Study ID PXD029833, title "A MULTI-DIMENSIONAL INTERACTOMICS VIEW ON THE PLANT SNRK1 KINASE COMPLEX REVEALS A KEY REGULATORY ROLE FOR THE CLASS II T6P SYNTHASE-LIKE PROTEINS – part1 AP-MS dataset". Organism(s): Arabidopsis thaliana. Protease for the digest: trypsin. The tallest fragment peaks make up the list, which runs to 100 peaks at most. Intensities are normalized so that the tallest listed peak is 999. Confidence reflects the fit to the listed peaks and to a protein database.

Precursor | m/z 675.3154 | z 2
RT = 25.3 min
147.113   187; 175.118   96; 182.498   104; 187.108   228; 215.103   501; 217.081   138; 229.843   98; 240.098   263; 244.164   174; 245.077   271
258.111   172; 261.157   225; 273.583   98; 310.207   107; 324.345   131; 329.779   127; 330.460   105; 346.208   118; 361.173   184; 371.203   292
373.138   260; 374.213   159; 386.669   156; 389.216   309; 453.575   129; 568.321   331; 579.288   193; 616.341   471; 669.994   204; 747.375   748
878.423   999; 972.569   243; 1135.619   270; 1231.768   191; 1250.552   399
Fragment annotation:
* 147.113 = y1 +K
* 261.157 = y2 +N
* 389.216 = y3 +Q
* 616.341 = y5 +NI
* 747.375 = y6 +M
* 878.423 = y7 +M
* 1250.552 = y10 +DEQ
* 215.103 = b2 +VD
* 371.203 = y3-18
* 187.108 = a2
* 217.081 = DE-28 internal
* 240.098 = EQ-18 internal
* 245.077 = DE internal
* 258.111 = EQ internal
* 373.138 = DEQ internal
Match: VDEQMMNIQNK
Confidence: very strong
Modified residues: none
Formula: C54H92N16O20S2
Calculated mass: 1348.6115 Da
Mass error: +3.5 ppm
Cleavages seen: 8 of 10
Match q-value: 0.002